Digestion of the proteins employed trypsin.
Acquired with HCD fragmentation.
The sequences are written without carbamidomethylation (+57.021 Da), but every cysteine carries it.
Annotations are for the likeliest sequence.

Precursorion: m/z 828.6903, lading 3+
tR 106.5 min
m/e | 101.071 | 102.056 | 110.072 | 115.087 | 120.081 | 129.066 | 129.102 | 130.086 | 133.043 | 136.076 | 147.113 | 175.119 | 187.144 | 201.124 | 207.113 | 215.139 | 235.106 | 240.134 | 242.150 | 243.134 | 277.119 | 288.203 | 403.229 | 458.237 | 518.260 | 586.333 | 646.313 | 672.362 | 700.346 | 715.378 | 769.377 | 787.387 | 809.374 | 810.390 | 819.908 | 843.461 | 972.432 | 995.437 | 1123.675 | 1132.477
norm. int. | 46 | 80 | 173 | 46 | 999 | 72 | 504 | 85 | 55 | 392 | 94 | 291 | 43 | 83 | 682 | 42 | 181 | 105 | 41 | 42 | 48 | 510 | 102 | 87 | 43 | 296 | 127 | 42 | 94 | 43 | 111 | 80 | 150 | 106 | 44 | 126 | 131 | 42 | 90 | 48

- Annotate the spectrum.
  175.12 -> y1 +R | 288.20 -> y2 +L | 403.23 -> y3 +D | 518.26 -> y4 +D | 646.31 -> y5 +Q | 809.37 -> y6 +Y | 972.43 -> y7 +Y | 1132.48 -> y8 +C | 235.11 -> b2 +SF | 207.11 -> a2 | 277.12 -> int(FE) | 101.07 -> Q immonium | 102.06 -> E immonium | 110.07 -> H immonium | 120.08 -> F immonium | 133.04 -> C(cam) immonium | 136.08 -> Y immonium

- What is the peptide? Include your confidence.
  SFFEKFHGDQECYYQDDLR (confidence 99%)

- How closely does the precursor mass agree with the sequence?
  The mass error is +0.1 ppm, as the calculated m/z is 828.6902.

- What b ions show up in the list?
  b2.